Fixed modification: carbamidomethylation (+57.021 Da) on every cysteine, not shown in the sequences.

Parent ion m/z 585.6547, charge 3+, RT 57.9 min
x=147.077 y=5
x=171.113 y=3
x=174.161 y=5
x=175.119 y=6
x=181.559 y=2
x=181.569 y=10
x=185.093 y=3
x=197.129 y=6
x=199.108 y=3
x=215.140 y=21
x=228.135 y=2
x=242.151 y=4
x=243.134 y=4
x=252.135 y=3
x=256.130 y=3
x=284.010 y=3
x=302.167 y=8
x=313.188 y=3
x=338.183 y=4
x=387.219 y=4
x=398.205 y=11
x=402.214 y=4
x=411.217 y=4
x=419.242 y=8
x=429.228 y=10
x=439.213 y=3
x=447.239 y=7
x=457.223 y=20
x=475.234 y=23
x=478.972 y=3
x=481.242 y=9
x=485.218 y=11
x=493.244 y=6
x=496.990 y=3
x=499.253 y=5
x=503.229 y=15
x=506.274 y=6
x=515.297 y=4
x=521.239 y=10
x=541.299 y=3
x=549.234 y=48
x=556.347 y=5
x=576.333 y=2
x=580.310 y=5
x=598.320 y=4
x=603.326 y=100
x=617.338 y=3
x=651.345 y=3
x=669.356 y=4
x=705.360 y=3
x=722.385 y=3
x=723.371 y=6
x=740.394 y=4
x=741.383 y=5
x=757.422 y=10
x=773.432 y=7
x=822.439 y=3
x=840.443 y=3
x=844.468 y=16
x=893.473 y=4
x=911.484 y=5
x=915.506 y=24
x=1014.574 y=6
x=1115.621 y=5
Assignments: int(VA) = 171.113, y1 = 175.119, int(PS) = 185.093, int(PT) = 199.108, a2 = 215.140, int(AK(ac)) = 242.151, b2 = 243.134, y5^2 = 302.167, int(AAK(ac)) = 313.188, y6^2 = 387.219, int(PTAQ) = 398.205, y3-NH3 = 402.214, y3 = 419.242, int(PTAQT) = 499.253, y4 = 506.274, int(PTAQTV) = 598.320, y5 = 603.326, b7-H2O = 723.371, b7 = 741.383, y6 = 773.432, b8-H2O = 822.439, b8 = 840.443, y7 = 844.468, b9-H2O = 893.473, b9 = 911.484, y8 = 915.506, y9 = 1014.574, y10 = 1115.621
Interpretation: ELPTAQTVAAK(ac)PSPFR
Conf.: almost certain, 99%
PTMs: acetylation on K11; Elemental formula: C79H127N21O24; Theoretical neutral mass: 1753.9363 Da; Explained intensity: 51%; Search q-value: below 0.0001; Protein match: Low-affinity phosphate transporter PHO90 (PHO90, P39535); Location: 90-105; Observed mass: 1753.942 Da; Residues whose order the peaks leave open: E1-L2, P3-Q6, P14-F15

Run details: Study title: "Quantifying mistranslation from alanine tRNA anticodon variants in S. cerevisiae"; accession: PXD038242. The sample was taken from Saccharomyces cerevisiae. Bead-beating lysis, reduction/alkylation, LysC digestion (or Sulfo-NHS acetylation plus trypsin for Lys variants), C18 stage-tip desalting; C18 nanoLC 95-min gradient, Orbitrap Eclipse data-dependent HCD MS/MS. The sample: material: cells; medium: medium lacking leucine and uracil. Protease: trypsin. MS instrument: Orbitrap Eclipse | fragmentation: HCD.